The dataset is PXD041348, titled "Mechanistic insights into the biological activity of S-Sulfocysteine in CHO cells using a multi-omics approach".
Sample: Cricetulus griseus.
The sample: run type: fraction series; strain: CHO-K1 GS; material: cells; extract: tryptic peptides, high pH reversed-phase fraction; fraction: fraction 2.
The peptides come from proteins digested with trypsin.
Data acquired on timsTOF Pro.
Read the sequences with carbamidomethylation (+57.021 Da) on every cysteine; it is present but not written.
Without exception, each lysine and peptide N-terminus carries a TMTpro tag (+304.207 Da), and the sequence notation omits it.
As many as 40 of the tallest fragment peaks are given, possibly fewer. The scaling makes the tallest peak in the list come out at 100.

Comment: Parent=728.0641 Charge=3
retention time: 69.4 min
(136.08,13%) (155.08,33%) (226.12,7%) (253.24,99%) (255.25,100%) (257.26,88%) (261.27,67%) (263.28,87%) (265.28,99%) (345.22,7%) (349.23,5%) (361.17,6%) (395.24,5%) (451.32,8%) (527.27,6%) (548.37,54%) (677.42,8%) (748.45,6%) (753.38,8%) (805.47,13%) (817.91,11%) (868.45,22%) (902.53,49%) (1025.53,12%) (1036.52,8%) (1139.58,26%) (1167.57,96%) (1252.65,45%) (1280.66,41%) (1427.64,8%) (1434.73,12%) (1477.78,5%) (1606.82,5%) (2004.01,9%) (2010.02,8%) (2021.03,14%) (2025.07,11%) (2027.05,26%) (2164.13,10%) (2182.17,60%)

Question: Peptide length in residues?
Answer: A total of 14 residues.

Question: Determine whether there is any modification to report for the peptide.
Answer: None to report.

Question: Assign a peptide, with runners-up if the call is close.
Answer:
1) RYEDGQNLPGAEPK (0.99)

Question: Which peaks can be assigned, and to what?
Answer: 1167.57 b7, 2182.17 precursor, 548.37 y2, 902.53 y6, 1280.66 b8, 1139.58 a7, 868.45 b4, 805.47 y5, 136.08 immonium Y, 1434.73 b10, 817.91 b12++, 753.38 b11++, 451.32 y1, 677.42 y3, 527.27 b6++, 748.45 y4

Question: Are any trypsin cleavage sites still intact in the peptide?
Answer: 1, C-terminal to R1.

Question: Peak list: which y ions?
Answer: y1, y2, y3, y4, y5 and y6.

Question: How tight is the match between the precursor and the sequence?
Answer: That is an error of +1.3 ppm, since the calculated m/z is 728.0631.

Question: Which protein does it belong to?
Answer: Myb-binding protein 1A isoform X3 (Mybbp1a, A0A9J7GDD4), residues 942 to 955; number of other genes with the same peptide: 1.